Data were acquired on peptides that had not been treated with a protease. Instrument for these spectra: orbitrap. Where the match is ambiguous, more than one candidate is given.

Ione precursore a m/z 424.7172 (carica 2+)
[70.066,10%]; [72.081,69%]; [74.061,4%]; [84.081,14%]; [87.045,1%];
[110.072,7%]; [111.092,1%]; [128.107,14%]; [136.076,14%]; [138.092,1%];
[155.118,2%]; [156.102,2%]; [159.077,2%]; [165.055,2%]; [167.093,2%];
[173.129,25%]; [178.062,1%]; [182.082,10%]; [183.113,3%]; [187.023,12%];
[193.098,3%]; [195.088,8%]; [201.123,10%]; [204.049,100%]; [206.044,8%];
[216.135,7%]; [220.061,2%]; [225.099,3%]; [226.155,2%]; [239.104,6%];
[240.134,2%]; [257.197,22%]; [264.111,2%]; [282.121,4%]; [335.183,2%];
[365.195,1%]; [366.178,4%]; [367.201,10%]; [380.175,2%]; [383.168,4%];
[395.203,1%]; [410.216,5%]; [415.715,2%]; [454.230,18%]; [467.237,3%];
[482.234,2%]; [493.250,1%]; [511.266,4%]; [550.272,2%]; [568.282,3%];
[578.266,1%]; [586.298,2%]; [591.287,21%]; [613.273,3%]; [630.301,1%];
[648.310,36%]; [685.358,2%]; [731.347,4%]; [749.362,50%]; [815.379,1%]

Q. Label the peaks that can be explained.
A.
182.08  y1+
239.10  y2+
367.20  y3+
454.23  y4+
591.29  y5+
648.31  y6+
749.36  y7+
201.12  b2+
395.20  b4+
482.23  b5+
630.30  y6-H2O+
731.35  y7-H2O+
366.18  y7-H2O++
183.11  b2-H2O+
240.13  b3-H2O+
173.13  a2+
415.72  precursor-H2O++
159.08  int(TG)
167.09  int(GH-CO)
195.09  int(GH)
216.14  int(SK)
225.10  int(HS)
264.11  int(GHS-H2O)
282.12  int(GHS)
383.17  int(TGHS)
410.22  int(GHSK)
72.08  imm. V
74.06  imm. T
84.08  imm. K-NH3
110.07  imm. H
136.08  imm. Y

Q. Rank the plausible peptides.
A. {"VTGHSKGY": "99%"}

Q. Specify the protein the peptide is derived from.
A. Ribonucleoprotein PTB-binding 2 (RAVER2, Q9HCJ3), residues 178 to 185.

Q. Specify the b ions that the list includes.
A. b2, b4 and b5.